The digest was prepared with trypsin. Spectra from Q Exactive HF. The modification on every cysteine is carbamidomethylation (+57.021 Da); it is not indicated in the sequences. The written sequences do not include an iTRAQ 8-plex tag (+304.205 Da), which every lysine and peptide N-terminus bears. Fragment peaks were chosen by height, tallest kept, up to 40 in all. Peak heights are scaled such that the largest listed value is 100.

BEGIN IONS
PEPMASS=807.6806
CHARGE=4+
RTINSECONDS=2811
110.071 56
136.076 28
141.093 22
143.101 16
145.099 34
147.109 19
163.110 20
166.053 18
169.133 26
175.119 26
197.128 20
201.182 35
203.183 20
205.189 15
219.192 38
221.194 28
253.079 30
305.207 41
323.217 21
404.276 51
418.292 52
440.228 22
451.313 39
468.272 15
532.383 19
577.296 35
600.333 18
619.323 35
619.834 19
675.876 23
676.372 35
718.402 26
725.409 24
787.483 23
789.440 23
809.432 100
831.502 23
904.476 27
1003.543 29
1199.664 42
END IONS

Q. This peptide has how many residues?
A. The peptide is 25 residues long.

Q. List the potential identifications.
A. VWQIPDHGLVTTM[Oxidation]TEPVVDLVHHQR
Assignment confidence: 0.99

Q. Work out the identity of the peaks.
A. y1+ (175.119); y4+ (577.296); y5+ (676.372); y6+ (789.440); y7+ (904.476); y8+ (1003.543); y10+ (1199.664); y10++ (600.333); b1+ (404.276); b4+ (831.502); b9++ (675.876); b10++ (725.409); int PDHGLV (619.323); immonium H (110.071)

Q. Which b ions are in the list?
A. b1, b4, b9 and b10.

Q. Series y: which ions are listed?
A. y1, y4, y5, y6, y7, y8 and y10.

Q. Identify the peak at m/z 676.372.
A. For m/z 676.372, the assignment is y5+: the last 5 residues (VHHQR), charge 1+.